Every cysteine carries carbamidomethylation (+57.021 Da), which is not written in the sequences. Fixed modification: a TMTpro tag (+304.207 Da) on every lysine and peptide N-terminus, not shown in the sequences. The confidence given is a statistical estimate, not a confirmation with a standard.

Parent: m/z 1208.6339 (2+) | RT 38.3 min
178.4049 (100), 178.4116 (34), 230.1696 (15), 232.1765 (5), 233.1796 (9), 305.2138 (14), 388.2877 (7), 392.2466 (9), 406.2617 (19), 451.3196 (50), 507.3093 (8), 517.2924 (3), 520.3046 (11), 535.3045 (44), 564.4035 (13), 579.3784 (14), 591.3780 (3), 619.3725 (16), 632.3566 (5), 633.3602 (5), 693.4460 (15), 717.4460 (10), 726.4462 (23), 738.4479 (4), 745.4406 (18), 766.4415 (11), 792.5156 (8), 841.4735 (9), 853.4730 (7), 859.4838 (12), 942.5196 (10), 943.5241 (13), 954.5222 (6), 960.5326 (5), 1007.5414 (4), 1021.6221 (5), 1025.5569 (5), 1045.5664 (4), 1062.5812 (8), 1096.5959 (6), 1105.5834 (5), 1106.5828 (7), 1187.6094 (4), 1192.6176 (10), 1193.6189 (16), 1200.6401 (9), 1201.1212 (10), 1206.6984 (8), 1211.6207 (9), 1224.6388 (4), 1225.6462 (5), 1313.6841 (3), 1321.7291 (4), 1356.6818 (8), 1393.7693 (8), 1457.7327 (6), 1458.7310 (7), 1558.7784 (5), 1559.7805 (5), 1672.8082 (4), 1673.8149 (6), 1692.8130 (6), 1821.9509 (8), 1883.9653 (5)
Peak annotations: 451.3196 is y1, 579.3784 is y2, 726.4462 is y3, 841.4735 is y4, 942.5196 is y5, 1105.5834 is y6, 1192.6176 is y7, 406.2617 is b1, 535.3045 is b2, 632.3566 is b3, 745.4406 is b4, 859.4838 is b5, 960.5326 is b6, 1224.6388 is b8, 517.2924 is b2-18, 1672.8082 is b12-18, 507.3093 is a2, 717.4460 is a4, 305.2138 is whole tag, 1225.6462 is b8 iso1, 1673.8149 is b12-18 iso1
Interpretation: TEPINTTYSYTDFQK (prob. 0.99)
Molecular formula: C97[13C]14H168N20[15N]4O35; Theoretical neutral mass: 2415.2455 Da; Precursor mass error: +3.2 ppm; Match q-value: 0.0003; Organism: Homo sapiens; Precursor neutral mass: 2415.253 Da

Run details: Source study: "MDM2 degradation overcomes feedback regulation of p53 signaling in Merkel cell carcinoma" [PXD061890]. This sample is of Homo sapiens origin. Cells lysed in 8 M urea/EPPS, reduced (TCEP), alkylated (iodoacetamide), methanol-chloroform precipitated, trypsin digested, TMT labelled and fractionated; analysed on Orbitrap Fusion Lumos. Protein digestion was performed with trypsin. MS2 spectra: HCD, acquired on Orbitrap Fusion Lumos.